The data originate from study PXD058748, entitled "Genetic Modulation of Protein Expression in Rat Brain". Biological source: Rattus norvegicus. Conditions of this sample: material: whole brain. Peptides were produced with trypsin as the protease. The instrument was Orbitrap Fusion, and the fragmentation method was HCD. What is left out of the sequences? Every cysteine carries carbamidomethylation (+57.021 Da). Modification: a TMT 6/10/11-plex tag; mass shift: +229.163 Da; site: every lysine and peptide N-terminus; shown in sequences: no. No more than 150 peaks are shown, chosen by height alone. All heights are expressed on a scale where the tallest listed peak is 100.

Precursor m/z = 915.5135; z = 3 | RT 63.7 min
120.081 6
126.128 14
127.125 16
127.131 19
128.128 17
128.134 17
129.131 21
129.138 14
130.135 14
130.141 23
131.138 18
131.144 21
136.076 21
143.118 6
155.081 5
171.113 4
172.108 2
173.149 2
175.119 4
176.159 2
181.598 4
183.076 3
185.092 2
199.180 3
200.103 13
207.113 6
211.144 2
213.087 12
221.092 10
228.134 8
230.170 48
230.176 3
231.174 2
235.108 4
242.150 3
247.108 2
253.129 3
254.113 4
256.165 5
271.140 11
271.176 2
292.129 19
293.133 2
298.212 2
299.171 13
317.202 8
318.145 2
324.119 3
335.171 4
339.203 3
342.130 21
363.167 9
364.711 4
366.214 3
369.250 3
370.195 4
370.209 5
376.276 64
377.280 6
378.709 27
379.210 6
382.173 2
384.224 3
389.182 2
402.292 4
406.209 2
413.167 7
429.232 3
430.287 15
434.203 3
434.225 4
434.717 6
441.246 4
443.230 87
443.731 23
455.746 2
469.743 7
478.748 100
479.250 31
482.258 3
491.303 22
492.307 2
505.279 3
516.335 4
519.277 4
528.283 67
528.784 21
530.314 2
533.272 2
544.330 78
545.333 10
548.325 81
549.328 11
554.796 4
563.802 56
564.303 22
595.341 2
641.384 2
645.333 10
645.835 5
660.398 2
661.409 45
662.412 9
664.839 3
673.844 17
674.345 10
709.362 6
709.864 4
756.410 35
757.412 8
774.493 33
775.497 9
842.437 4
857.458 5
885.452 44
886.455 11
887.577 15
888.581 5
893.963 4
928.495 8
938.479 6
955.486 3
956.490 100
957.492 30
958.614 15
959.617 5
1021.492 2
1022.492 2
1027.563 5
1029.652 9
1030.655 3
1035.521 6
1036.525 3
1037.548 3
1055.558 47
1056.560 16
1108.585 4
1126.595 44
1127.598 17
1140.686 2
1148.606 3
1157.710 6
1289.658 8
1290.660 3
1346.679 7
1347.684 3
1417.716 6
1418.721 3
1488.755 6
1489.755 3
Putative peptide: SINPDEAVAYGAAVQAAILIGDK [near certain]
Calculated mass: 2743.5162 Da
Precursor error: +0.9 ppm
Intensity explained: 67%
Protein: Heat shock-related 70 kDa protein 2 (Hspa2, P14659)
Location: 365-387
Organism: Rattus norvegicus
Annotation:
  376.276 y1
  491.303 y2
  548.325 y3
  661.409 y4
  774.493 y5
  887.577 y6
  958.614 y7
  1029.652 y8
  1157.710 y9
  317.202 b1
  430.287 b2
  544.330 b3
  641.384 b4
  756.410 b5
  885.452 b6
  956.490 b7
  1055.558 b8
  1126.595 b9
  1289.658 b10
  1346.679 b11
  1417.716 b12
  1488.755 b13
  530.314 y3-H2O
  1140.686 y9-NH3
  938.479 b7-H2O
  1037.548 b8-H2O
  1108.585 b9-H2O
  402.292 a2
  516.335 a3
  857.458 a6
  928.495 a7
  1027.563 a8
  143.118 int(AV-CO)
  171.113 int(AV)
  172.108 int(QA-CO)
  185.092 int(PD-CO)
  200.103 int(QA)
  207.113 int(AY-CO)
  213.087 int(PD)
  221.092 int(YG)
  228.134 int(IN)
  235.108 int(AY)
  242.150 int(AVA)
  256.165 int(AAI)
  271.140 int(QAA)
  292.129 int(AYG)
  298.212 int(AIL)
  299.171 int(AVQ)
  324.119 int(PDE-H2O)
  342.130 int(PDE)
  363.167 int(AYGA)
  369.250 int(AAIL)
  370.209 int(AAVQ)
  384.224 int(QAAI)
  413.167 int(PDEA)
  136.076 immonium Y
  230.170 tag ion
  126.128 tag reporter
  127.125 tag reporter
  127.131 tag reporter
  128.128 tag reporter
  128.134 tag reporter
  129.131 tag reporter
  129.138 tag reporter
  130.135 tag reporter
  130.141 tag reporter
  131.138 tag reporter
  131.144 tag reporter
  231.174 tag ion M+1
  293.133 int(AYG) M+1
  377.280 y1 M+1
  492.307 y2 M+1
  545.333 b3 M+1
  549.328 y3 M+1
  662.412 y4 M+1
  757.412 b5 M+1
  775.497 y5 M+1
  886.455 b6 M+1
  888.581 y6 M+1
  957.492 b7 M+1
  959.617 y7 M+1
  1030.655 y8 M+1
  1056.560 b8 M+1
  1127.598 b9 M+1
  1290.660 b10 M+1
  1347.684 b11 M+1
  1418.721 b12 M+1
  1489.755 b13 M+1